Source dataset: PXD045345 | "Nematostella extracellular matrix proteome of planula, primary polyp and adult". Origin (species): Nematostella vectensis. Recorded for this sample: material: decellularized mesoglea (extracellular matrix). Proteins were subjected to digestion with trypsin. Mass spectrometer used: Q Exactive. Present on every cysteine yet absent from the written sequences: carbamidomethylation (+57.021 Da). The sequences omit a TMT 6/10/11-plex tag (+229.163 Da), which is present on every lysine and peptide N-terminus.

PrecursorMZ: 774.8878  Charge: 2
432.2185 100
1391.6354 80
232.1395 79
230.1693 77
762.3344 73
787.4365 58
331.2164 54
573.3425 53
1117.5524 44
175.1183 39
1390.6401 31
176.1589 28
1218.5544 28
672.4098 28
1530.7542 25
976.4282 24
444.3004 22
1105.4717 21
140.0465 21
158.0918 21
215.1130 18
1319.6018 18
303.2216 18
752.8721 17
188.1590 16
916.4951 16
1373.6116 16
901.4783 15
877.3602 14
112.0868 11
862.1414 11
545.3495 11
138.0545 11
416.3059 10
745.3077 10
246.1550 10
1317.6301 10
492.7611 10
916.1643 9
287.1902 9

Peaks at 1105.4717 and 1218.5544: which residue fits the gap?
A residue mass of 113.0841, that of leucine or isoleucine (L/I), matches the observed gap of 113.0827.

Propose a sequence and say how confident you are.
TIEVDNTDAEGR
Estimated confidence: secure

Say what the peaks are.
432.2185 y4, 232.1395 y2, 230.1693 intact tag, 762.3344 y7, 787.4365 b5, 331.2164 b1, 573.3425 b3, 1117.5524 b8, 175.1183 y1, 1218.5544 y11, 672.4098 b4, 976.4282 y9, 444.3004 b2, 1105.4717 y10, 158.0918 y1-NH3, 215.1130 y2-NH3, 303.2216 a1, 901.4783 b6, 877.3602 y8, 112.0868 R-NH3 immonium, 545.3495 a3, 416.3059 a2, 745.3077 y7-NH3, 1317.6301 b10